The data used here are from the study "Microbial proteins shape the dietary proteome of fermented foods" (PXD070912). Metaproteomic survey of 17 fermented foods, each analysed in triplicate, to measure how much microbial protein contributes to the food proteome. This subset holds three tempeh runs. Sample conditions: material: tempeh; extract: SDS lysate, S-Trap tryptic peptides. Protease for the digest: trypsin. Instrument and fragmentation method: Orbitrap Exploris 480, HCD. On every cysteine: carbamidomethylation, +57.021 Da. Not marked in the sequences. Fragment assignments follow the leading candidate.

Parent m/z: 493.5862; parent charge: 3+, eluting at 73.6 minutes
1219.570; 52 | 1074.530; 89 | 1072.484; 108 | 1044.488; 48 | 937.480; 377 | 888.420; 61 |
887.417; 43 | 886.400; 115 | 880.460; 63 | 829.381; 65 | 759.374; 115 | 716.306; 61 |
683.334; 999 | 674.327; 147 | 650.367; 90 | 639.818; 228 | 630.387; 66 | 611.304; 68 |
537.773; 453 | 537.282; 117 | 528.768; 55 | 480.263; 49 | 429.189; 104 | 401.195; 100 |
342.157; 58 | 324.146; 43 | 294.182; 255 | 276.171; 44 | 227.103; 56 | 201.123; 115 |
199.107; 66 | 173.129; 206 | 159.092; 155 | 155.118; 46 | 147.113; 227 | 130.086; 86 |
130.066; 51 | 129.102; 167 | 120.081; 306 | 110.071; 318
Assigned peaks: 683.334: y12++, 537.773: y9++, 937.480: y8, 110.071: Imm-H, 120.081: Imm-F, 294.182: y2, 639.818: y11++, 147.113: y1, 173.129: a2, 129.102: y1-H2O, 159.092: Imm-W, 674.327: y12-H2O++, 537.282: y4, 201.123: b2, 429.189: internal-SGFH, 650.367: y5, 1074.530: y9, 130.086: y1-NH3, 611.304: y10++, 829.381: b8, 880.460: y7, 342.157: internal-GFH, 528.768: y9-H2O++, 480.263: y3, 276.171: y2-H2O
Proposed peptide: LSGFHGTELGWFK, 0.99
Modified residues: none | Theoretical neutral mass: 1477.7354 Da | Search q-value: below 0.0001 | Observed mass: 1477.737 Da | Order taken from the database: T7-E8